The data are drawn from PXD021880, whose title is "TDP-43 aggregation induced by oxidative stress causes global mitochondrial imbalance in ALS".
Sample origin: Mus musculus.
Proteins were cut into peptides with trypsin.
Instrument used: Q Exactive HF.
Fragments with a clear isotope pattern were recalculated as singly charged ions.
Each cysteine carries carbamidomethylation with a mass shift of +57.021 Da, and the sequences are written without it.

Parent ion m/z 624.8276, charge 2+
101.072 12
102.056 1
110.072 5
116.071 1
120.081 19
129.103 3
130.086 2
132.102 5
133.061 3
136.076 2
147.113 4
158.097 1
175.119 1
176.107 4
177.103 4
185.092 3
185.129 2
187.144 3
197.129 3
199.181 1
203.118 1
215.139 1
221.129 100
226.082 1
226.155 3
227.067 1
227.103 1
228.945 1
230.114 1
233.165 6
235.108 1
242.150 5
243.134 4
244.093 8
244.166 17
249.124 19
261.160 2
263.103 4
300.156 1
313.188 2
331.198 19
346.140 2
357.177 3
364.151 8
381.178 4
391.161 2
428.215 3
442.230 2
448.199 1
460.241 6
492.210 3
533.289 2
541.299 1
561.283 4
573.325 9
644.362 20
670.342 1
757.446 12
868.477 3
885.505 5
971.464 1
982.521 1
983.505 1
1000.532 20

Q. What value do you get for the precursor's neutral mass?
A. Subtract 1.00728 from the m/z and multiply the result by 2: 1247.641 Da.

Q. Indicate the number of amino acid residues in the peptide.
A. The peptide has 11 residues.

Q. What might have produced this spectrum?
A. TFDQLALESPK
Posterior probability: 99%
Alternative assignments: -

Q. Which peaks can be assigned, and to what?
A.
y1+ +K: 147.11
y2+ +P: 244.17
y3+ +S: 331.20
y4+ +E: 460.24
y5+ +L: 573.33
y6+ +A: 644.36
y7+ +L: 757.45
y8+ +Q: 885.51
y9+ +D: 1000.53
b2+ +TF: 249.12
b3+ +D: 364.15
b4+ +Q: 492.21
y1-H2O+: 129.10
y1-NH3+: 130.09
y2-H2O+: 226.16
y3-H2O+: 313.19
y4-H2O+: 442.23
y8-NH3+: 868.48
y9-H2O+: 982.52
y9-NH3+: 983.51
b3-H2O+: 346.14
a2+: 221.13
int. SP: 185.09
int. LA: 185.13
int. LE-CO: 215.14
int. FD-CO: 235.11
int. QL: 242.15
int. LE: 243.13
int. DQ: 244.09
int. FD: 263.10
int. DQL: 357.18
int. FDQ: 391.16
int. DQLA: 428.22
Imm-Q: 101.07
Imm-E: 102.06
Imm-F: 120.08